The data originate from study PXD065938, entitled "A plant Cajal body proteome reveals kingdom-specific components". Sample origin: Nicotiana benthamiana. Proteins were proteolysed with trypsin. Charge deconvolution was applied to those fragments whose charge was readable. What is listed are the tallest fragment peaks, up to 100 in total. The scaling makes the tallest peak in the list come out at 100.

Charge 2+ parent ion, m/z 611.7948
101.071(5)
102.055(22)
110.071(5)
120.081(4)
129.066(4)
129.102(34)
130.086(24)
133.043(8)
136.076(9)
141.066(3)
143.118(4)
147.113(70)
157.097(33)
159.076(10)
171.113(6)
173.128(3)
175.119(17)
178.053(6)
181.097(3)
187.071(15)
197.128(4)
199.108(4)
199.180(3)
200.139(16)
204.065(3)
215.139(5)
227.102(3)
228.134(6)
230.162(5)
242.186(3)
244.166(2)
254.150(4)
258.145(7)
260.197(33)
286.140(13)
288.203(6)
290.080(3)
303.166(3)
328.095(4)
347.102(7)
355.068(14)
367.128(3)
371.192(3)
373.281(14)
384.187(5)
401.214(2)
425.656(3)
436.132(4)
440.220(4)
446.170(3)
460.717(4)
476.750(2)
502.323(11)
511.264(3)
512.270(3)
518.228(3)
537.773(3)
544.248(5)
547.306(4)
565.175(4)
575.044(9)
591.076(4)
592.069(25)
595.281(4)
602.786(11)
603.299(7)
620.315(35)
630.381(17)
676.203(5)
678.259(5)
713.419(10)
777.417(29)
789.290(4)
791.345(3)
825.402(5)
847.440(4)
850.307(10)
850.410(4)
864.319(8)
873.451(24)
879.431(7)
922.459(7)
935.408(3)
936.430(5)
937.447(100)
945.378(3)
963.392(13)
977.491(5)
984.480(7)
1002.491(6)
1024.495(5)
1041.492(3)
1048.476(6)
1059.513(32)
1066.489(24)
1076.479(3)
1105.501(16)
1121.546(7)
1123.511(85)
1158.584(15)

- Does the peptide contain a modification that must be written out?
  Yes, it bears carbamidomethylation on C4 and oxidation on M5.

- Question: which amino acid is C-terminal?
  Residue: lysine (K).

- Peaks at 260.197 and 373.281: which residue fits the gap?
  That is a gap of 113.084, so it matches leucine or isoleucine (L/I) (residue mass 113.084).

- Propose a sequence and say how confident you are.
  VGEC(+57.02)M(+15.99)QELIK 99%

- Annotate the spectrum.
  imm(Q)	101.071
imm(E)	102.055
a2	129.102
y1-17	130.086
imm(C(cam))	133.043
y1	147.113
b2	157.097
internal GE-28	159.076
internal GE	187.071
y2-18	242.186
a3	258.145
y2	260.197
b3	286.140
internal EC(+57.02)	290.080
internal GEC(+57.02)	347.102
internal QEL	371.192
y3	373.281
internal C(+57.02)M(+15.99)Q	436.132
b4	446.170
y7-17^2	460.717
y4	502.323
internal M(+15.99)QEL	518.228
internal EC(+57.02)M(+15.99)Q	565.175
parent-18^2	602.786
y5	630.381
y6-64	713.419
y6	777.417
b7	850.307
y7-64	873.451
y7	937.447
b8-18	945.378
b8	963.392
y8-64	1002.491
y8-18	1048.476
y9-64	1059.513
y8	1066.489
b9	1076.479
y9-18	1105.501
y9	1123.511

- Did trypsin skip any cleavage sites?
  Missed sites: 0.

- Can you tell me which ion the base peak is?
  m/z 937.447: y7, the last 7 residues (CMQELIK), charge 1+.